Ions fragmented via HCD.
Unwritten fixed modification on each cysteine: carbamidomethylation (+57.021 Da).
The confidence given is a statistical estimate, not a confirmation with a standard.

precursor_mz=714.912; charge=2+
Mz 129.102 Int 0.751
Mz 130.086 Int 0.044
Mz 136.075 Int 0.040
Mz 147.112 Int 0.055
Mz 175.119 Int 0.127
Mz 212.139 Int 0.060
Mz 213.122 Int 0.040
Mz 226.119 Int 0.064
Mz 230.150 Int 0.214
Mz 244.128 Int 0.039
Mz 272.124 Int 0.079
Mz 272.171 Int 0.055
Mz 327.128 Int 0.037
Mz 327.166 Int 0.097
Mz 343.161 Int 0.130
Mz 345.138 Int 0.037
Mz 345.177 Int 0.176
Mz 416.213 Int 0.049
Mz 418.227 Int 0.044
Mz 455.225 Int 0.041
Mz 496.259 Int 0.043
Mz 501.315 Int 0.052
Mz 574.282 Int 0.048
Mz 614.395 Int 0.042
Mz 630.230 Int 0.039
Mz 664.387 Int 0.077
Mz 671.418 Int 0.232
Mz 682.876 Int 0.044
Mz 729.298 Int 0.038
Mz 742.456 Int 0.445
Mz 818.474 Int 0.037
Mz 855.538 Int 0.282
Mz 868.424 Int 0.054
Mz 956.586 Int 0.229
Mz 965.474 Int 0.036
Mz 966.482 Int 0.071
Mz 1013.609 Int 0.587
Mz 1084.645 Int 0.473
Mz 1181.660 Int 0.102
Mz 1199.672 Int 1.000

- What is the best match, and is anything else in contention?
  TKDAGTIAGLNVLR
Est. probability: 99%

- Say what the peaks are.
  y1 = 175.119, b2-H2O = 212.139, b2-NH3 = 213.122, b2 = 230.150, int(KD) = 244.128, b3-H2O = 327.166, int(DAGT) = 345.138, b3 = 345.177, b4 = 416.213, b5-H2O = 455.225, y4 = 501.315, b6 = 574.282, y5 = 614.395, y13^2+ = 664.387, y6 = 671.418, y7 = 742.456, y8 = 855.538, y9 = 956.586, y10 = 1013.609, y11 = 1084.645, y12-H2O = 1181.660, y12 = 1199.672

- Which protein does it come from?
  Heat shock cognate 71 kDa protein (HSPA8, P11142), residues 158 to 171.

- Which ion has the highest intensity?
  It is y12 at m/z 1199.672: the last 12 residues (DAGTIAGLNVLR), charge 1+.